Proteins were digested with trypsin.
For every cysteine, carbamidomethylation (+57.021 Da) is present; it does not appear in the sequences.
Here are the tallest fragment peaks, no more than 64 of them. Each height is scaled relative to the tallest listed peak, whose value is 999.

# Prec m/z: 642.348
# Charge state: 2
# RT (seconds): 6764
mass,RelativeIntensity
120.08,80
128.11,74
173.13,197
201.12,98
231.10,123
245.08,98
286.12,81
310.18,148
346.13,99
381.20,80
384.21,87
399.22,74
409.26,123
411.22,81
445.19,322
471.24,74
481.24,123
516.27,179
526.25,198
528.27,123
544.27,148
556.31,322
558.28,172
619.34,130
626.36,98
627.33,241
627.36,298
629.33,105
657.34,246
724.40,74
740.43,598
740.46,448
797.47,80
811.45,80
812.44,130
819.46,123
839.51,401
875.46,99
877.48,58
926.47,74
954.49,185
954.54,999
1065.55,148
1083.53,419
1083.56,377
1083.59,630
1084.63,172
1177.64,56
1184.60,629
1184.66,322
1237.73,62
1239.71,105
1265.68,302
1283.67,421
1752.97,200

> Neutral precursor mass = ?
1282.681 Da, the result of (m/z minus 1.00728) times 2.

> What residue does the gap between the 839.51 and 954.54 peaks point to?
Taking the difference yields 115.03, in agreement with aspartate (D), residue mass 115.03.

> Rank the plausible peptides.
VTEDVLAFVYK, probability 99%

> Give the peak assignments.
310.18 y2, 556.31 y4, 627.36 y5, 740.43 y6, 839.51 y7, 954.54 y8, 1083.56 y9, 445.19 b4, 544.27 b5, 657.34 b6, 875.46 b8, 1065.55 y9-H2O, 526.25 b5-H2O, 173.13 a2, 346.13 internal-TED, 399.22 internal-DVLA, 120.08 Imm-F